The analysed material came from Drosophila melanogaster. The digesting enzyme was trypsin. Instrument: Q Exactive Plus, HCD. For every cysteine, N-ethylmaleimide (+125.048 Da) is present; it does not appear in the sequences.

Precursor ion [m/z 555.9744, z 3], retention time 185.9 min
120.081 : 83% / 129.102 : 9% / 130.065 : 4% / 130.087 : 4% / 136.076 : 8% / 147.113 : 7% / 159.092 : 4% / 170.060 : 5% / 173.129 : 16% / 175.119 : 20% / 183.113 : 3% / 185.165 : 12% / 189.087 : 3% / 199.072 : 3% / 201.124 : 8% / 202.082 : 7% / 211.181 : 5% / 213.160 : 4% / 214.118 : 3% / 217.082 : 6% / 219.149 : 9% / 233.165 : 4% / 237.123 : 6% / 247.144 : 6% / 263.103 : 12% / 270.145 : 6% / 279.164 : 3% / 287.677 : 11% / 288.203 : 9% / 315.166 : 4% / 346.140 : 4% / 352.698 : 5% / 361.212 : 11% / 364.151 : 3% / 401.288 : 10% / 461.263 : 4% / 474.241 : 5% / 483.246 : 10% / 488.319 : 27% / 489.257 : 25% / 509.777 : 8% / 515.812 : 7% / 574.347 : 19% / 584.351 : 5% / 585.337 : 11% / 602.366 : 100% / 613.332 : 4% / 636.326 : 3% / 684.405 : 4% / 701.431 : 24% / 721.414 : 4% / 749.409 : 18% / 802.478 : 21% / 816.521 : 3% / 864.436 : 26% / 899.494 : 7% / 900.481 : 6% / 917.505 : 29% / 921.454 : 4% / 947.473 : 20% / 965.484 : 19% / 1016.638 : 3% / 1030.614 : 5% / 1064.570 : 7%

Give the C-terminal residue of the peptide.
The residue is arginine (R).

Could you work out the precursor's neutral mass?
1664.901 Da, from (m/z − 1.00728) × 3.

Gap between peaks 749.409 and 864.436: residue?
The gap comes to 115.027. The residue that fits is aspartate (D), residue mass 115.027.

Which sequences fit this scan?
FRGQIFDTVNSLLR
Estimated probability: 99%

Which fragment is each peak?
- imm. F, 120.081
- internal TV-CO, 173.129
- y1, 175.119
- internal TV-H2O, 183.113
- internal DT-CO, 189.087
- internal DT-H2O, 199.072
- internal TV, 201.124
- internal NS, 202.082
- internal VN, 214.118
- internal DT, 217.082
- internal FD, 263.103
- y2, 288.203
- internal TVN, 315.166
- internal FDT-H2O, 346.140
- internal FDT, 364.151
- y3, 401.288
- a4, 461.263
- b8-H2O^2+, 474.241
- b8^2+, 483.246
- y4, 488.319
- b4, 489.257
- y5-H2O, 584.351
- y5-NH3, 585.337
- y5, 602.366
- y6-NH3, 684.405
- y6, 701.431
- a6, 721.414
- b6, 749.409
- y7, 802.478
- b7, 864.436
- y8-H2O, 899.494
- y8-NH3, 900.481
- y8, 917.505
- b8-H2O, 947.473
- b8, 965.484

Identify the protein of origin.
Transcription elongation factor SPT6 (Spt6, Q9W420), residues 1505 to 1518.

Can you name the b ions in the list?
b4, b6, b7 and b8.

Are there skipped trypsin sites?
Cleavage was missed after R2, for a total of 1.

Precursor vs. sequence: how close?
+0.9 ppm, based on a calculated m/z of 555.9739.